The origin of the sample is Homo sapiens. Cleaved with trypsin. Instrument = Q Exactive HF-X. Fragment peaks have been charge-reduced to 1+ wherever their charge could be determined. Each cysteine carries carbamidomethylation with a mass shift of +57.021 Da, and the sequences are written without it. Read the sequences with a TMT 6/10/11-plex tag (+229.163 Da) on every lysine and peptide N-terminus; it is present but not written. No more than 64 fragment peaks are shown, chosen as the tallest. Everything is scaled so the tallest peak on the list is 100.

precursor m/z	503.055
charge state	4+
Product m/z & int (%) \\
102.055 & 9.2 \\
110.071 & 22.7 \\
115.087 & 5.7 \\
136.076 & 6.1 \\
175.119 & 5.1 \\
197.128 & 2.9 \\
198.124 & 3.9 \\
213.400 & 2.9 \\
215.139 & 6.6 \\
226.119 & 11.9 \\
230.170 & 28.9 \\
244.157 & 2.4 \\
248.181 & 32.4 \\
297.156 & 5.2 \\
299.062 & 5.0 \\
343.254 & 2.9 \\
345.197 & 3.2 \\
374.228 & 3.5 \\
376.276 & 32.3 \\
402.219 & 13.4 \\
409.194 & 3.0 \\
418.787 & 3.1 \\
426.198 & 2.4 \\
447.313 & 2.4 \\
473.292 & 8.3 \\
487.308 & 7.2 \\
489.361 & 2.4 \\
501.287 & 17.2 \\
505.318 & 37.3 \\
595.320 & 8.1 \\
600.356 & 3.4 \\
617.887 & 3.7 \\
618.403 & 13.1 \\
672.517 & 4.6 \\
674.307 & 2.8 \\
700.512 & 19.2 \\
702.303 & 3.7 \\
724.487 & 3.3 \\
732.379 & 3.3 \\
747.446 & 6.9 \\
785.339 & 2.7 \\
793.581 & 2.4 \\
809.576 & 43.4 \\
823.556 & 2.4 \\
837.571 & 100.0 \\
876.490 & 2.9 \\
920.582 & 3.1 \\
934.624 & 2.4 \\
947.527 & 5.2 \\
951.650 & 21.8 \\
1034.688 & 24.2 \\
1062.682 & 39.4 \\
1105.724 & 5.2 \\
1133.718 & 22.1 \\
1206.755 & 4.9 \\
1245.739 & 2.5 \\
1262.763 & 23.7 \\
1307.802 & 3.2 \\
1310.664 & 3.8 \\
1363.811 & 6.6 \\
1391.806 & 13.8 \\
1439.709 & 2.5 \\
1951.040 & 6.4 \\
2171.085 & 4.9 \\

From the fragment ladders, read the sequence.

Neutral precursor mass: 2008.191 Da, from m/z 503.055 at charge 4+.

y ions: C-terminus first, starting mass water plus a proton (19.018):
y1 376.276: +357.258 = K(+229.16)
y2 505.318: +129.042 = E
y3 618.403: +113.085 = L/I
y4 747.446: +129.043 = E
y5 876.490: +129.044 = E
y6 947.527: +71.037 = A
Intact peptide (MH+) less the final y ion: 1061.67 = a stretch of undetermined residues

b series, N-terminal end first, starting from the mass of a proton (1.007):
b1 343.254: +342.247 = L/I with the terminal +229.16
b2 700.512: +357.258 = K(+229.16)
b3 837.571: +137.059 = H
b4 934.624: +97.053 = P
b5 1062.682: +128.058 = Q
b6 1133.718: +71.036 = A
b7 1262.763: +129.045 = E
b8 1391.806: +129.043 = E
Gap from the last b ion to MH+ - H2O: 599.38 = a stretch of undetermined residues

Answer: the peptide is LKHPQAEEIEK, with calculated mass 2008.193 Da. The steps do not tell L from I, so the letters chosen there are not shown by the ladders.

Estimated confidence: 99%
Peak labels:
- imm. E, 102.055
- imm. H, 110.071
- int PQ-CO, 198.124
- int PQ, 226.119
- cleaved tag, 230.170
- y2-H2O²⁺, 244.157
- int PQA, 297.156
- b1, 343.254
- y4²⁺, 374.228
- y1, 376.276
- int PQAE, 426.198
- y2-H2O, 487.308
- y2, 505.318
- y3, 618.403
- a2, 672.517
- b2, 700.512
- y4, 747.446
- a3, 809.576
- b3, 837.571
- y5, 876.490
- b4, 934.624
- y6, 947.527
- a5, 1034.688
- b5, 1062.682
- a6, 1105.724
- b6, 1133.718
- b7-NH3, 1245.739
- b7, 1262.763
- a8, 1363.811
- b8, 1391.806